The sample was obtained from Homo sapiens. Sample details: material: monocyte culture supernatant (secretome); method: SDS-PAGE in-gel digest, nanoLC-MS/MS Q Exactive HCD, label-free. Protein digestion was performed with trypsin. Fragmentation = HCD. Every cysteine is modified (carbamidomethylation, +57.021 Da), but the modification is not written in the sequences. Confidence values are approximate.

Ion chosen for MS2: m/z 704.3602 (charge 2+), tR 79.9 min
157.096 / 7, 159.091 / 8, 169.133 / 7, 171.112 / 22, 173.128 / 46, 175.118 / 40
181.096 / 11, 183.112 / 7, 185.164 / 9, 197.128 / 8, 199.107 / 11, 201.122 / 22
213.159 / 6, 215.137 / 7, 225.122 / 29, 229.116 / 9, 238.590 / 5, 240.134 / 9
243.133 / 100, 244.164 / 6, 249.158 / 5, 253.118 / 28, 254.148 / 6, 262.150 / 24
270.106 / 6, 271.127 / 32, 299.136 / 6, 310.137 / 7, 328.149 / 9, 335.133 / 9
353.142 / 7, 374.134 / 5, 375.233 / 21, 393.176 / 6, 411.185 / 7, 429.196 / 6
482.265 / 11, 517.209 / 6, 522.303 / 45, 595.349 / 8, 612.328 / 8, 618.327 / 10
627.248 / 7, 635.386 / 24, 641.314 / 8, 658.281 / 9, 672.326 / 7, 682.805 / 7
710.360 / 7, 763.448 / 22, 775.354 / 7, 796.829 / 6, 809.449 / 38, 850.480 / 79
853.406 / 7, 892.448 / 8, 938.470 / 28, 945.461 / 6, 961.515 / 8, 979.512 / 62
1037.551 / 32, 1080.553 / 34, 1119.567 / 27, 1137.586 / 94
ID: [Acetyl]-DLGTESQIFISR
P(correct): 0.99
Mods: acetylation on the N-terminus
Precursor error: +1.2 ppm
Explained intensity: 66%
Cleavages seen: 10 of 11
Protein: Rab GDP dissociation inhibitor beta (GDI2, P50395)
Measured neutral mass: 1406.706 Da
Ion assignments: {"171.112": "internal-LG", "173.128": "internal-IS-CO", "175.118": "y1+", "183.112": "internal-IS-H2O", "201.122": "internal-IS", "243.133": "a2+", "253.118": "b2-H2O+", "262.150": "y2+", "271.127": "b2+", "310.137": "b3-H2O+", "328.149": "b3+", "375.233": "y3+", "411.185": "b4-H2O+", "429.196": "b4+", "522.303": "y4+", "635.386": "y5+", "763.448": "y6+", "850.480": "y7+", "961.515": "y8-H2O+", "979.512": "y8+", "1080.553": "y9+", "1119.567": "y10-H2O+", "1137.586": "y10+"}